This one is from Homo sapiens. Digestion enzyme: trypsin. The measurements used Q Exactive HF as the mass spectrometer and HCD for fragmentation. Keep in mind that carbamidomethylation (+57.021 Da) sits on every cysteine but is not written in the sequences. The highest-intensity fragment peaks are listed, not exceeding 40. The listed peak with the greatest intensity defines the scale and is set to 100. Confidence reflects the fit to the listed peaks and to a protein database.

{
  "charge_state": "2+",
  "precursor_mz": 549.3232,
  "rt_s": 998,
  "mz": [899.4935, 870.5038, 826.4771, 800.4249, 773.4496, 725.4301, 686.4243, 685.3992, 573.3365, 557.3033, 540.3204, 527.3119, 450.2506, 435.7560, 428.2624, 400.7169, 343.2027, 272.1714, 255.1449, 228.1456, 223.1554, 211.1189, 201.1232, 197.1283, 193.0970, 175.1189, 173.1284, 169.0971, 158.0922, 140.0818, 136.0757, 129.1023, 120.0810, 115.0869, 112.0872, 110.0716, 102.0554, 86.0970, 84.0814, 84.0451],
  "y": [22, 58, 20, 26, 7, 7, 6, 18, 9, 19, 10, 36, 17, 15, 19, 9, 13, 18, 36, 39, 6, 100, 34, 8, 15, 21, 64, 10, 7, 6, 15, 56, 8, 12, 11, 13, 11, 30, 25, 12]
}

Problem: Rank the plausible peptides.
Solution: ARPSLTVTPR (confidence 0.90)

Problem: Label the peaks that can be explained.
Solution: 86.0970: Imm-L/I, 112.0872: Imm-R-NH3, 158.0922: y_1-NH3, 173.1284: int. SL-CO, 175.1189: y_1, 201.1232: int. SL, 211.1189: b_2-NH3, 228.1456: b_2, 255.1449: y_2-NH3, 272.1714: y_2, 435.7560: y_8^2, 540.3204: precursor-H2O^2, 573.3365: y_5, 686.4243: y_6, 725.4301: b_7, 773.4496: y_7, 826.4771: b_8, 870.5038: y_8

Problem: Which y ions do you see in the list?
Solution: y1, y2, y5, y6, y7 and y8.

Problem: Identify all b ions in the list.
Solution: b2, b7 and b8.

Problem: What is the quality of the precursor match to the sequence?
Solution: Using the theoretical m/z of 549.3249, one obtains an error of -3.1 ppm.